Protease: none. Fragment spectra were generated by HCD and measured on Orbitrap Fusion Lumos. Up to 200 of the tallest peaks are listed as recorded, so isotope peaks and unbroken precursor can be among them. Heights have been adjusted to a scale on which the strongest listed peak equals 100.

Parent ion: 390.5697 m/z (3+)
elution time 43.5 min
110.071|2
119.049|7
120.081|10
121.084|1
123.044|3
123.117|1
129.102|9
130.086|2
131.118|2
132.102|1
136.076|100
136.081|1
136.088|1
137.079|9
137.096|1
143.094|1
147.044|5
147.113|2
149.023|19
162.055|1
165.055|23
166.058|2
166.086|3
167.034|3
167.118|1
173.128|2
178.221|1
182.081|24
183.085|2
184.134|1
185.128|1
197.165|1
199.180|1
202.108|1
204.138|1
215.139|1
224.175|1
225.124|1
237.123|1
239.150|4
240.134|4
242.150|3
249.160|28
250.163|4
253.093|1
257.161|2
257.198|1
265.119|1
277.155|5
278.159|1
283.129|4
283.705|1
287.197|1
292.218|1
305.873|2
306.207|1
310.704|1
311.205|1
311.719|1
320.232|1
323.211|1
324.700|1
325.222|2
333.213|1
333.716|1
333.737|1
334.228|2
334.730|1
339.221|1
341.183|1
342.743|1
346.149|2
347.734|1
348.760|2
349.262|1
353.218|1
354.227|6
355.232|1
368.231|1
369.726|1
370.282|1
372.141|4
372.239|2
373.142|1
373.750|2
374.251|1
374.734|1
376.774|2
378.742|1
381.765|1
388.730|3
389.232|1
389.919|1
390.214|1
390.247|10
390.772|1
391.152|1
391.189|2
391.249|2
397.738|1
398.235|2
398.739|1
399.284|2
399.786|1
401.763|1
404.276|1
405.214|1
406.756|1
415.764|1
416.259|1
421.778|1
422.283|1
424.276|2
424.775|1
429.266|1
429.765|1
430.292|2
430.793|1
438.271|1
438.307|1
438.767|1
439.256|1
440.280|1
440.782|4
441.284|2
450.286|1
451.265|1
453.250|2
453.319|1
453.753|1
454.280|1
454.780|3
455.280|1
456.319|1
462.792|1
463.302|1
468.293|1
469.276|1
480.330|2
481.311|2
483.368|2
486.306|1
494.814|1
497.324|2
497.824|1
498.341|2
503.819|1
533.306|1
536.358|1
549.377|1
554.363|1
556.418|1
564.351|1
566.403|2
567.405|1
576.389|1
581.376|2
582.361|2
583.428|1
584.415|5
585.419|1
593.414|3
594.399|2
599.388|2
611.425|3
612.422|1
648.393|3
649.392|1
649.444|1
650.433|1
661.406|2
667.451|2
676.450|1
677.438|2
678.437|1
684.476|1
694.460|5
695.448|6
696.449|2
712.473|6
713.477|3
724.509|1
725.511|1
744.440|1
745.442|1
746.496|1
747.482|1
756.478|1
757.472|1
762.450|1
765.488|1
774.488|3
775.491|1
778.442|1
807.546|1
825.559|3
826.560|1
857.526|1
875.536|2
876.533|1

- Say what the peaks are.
  imm(Y) at 136.076, a(2) at 249.160, y(1) at 182.081, imm(Y) iso1 at 137.079, b(2) at 277.155, y(2) at 283.129, a(2) iso1 at 250.163, b(6) at 774.488, internal-LQ at 242.150, y(1) iso1 at 183.085, b(5) at 661.406, y(7)-H2O at 875.536, internal-LQKK at 498.341, internal-QK at 257.161, internal-KKII at 483.368, internal-KK at 257.198, y(2)-H2O at 265.119, y(7)-H2O++ at 438.271, b(6) iso1 at 775.491, b(3) at 405.214, b(6)-H2O at 756.478, b(6)-H2O++ at 378.742, y(6) at 765.488, internal-KKI at 370.282, b(2) iso1 at 278.159, y(7)-H2O iso1 at 876.533, internal-KIIT at 456.319, y(8)++ at 503.819, b(4) at 533.306, internal-IT at 215.139, y(7)-NH3++ at 438.767, y(6)-H2O at 747.482, y(6)-NH3++ at 374.734, b(8)-NH3++ at 486.306, b(8)++ at 494.814, a(6) at 746.496

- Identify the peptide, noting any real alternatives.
  YLQKKIITY (0.99)

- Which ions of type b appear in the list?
  b2, b3, b4, b5, b6 and b8.

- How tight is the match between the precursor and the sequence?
  Since the calculated m/z is 390.5691, the error works out to +1.4 ppm.